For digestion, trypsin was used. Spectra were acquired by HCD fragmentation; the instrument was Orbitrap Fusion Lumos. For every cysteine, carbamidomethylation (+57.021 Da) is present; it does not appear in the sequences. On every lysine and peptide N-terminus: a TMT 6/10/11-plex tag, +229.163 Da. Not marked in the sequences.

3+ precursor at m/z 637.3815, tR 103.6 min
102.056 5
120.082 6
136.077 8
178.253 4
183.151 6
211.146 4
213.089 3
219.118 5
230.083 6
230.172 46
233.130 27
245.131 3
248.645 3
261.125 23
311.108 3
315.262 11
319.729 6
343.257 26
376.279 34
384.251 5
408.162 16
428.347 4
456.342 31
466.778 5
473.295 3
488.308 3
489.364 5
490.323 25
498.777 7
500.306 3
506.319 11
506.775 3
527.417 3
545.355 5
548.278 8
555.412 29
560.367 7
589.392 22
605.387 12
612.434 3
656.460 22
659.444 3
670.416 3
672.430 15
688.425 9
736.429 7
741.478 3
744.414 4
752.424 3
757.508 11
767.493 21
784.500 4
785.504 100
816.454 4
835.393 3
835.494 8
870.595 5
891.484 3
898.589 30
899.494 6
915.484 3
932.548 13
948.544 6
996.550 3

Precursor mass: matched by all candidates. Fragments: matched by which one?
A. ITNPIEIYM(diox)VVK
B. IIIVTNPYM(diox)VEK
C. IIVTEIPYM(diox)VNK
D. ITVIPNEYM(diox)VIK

C = IIVTEIPYM(diox)VNK. Matched b and y ions per candidate: 2 for A, 3 for B, 12 for C and 4 for D.

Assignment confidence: 90%
Interpreted peaks: 102.056 -> imm E | 136.077 -> imm Y | 183.151 -> internal IP-CO | 211.146 -> internal IP | 230.172 -> cleaved tag | 233.130 -> internal PY-CO | 261.125 -> internal PY | 315.262 -> a1 | 343.257 -> b1 | 376.279 -> y1 | 428.347 -> a2 | 456.342 -> b2 | 473.295 -> y2-NH3 | 490.323 -> y2 | 506.775 -> y6 2+ | 527.417 -> a3 | 555.412 -> b3 | 589.392 -> y3 | 656.460 -> b4 | 752.424 -> y4 | 757.508 -> a5 | 767.493 -> b5-H2O | 785.504 -> b5 | 870.595 -> a6 | 898.589 -> b6 | 915.484 -> y5